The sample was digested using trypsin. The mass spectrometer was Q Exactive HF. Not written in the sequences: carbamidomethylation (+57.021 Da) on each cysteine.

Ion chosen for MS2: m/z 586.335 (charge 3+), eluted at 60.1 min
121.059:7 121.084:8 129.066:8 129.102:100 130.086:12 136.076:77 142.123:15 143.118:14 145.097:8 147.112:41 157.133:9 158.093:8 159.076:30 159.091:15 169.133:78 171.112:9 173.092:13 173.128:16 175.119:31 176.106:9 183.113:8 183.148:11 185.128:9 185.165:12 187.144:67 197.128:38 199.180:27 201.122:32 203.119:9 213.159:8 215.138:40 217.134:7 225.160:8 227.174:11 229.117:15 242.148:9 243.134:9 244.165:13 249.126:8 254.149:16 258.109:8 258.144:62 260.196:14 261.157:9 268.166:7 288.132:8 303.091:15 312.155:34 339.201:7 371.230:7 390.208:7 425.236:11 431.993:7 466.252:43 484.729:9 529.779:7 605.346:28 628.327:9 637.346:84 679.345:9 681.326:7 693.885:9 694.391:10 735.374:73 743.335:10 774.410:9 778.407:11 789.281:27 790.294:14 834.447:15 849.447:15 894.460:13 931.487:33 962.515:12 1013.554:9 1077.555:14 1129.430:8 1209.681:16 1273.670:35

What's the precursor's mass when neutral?
1755.983 Da [(m/z − 1.00728) × 3].

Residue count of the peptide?
Peptide length = 16 residues.

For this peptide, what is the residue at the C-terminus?
It is lysine (K).

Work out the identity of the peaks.
129.102 (y(1)-H2O), 130.086 (y(1)-NH3), 147.112 (y(1)), 187.144 (a(2)), 197.128 (b(2)-H2O), 215.138 (b(2)), 244.165 (a(3)), 254.149 (b(3)-H2O), 258.144 (int TGV), 312.155 (int PVD), 371.230 (b(4)), 425.236 (y(7)^2), 605.346 (y(11)-CH4SO^2), 637.346 (y(11)^2), 679.345 (y(5)), 693.885 (y(12)^2), 694.391 (y(12)^2+i), 778.407 (y(6)), 849.447 (y(7)), 962.515 (y(8)), 1013.554 (y(9)-CH4SO), 1077.555 (y(9)), 1209.681 (y(11)-CH4SO), 1273.670 (y(11))

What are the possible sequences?
1. ITGVIPVDLAVEQM[Oxidation]KK - 0.99

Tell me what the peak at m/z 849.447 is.
m/z 849.447 is assigned as y(7), that is, the last 7 residues (AVEQMKK), charge 1+.

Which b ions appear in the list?
b2 and b4.